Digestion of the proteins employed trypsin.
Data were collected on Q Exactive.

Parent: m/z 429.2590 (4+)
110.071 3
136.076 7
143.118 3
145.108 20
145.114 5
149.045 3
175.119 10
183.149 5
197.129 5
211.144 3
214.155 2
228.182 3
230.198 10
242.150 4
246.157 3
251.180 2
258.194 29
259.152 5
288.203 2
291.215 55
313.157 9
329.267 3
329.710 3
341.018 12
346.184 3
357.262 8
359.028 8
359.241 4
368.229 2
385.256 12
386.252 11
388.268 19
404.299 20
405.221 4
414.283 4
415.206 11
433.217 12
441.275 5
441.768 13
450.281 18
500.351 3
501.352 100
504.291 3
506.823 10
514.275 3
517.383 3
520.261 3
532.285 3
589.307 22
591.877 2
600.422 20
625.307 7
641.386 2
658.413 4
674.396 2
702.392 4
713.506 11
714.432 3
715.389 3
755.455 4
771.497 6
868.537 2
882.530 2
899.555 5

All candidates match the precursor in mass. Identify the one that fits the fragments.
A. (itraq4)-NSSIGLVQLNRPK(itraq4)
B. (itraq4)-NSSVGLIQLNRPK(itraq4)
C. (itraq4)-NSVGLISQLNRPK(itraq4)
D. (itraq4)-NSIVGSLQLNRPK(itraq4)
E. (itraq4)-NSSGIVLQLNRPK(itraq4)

The peptide is (itraq4)-NSSVGLIQLNRPK(itraq4) (B). Matched b and y ions by option: 11 for A, 16 for B, 10 for C, 12 for D and 13 for E.

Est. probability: 99%
Peak identities: 145.108: cleaved tag; 259.152: b1; 291.215: y1; 329.710: y4 2+; 346.184: b2; 386.252: y5 2+; 388.268: y2; 405.221: a3; 415.206: b3-H2O; 433.217: b3; 441.768: y6-NH3 2+; 450.281: y6 2+; 504.291: a4; 506.823: y7 2+; 514.275: b4-H2O; 532.285: b4; 589.307: b5; 591.877: y9 2+; 641.386: y4-NH3; 658.413: y4; 674.396: a6; 702.392: b6; 771.497: y5; 882.530: y6-NH3; 899.555: y6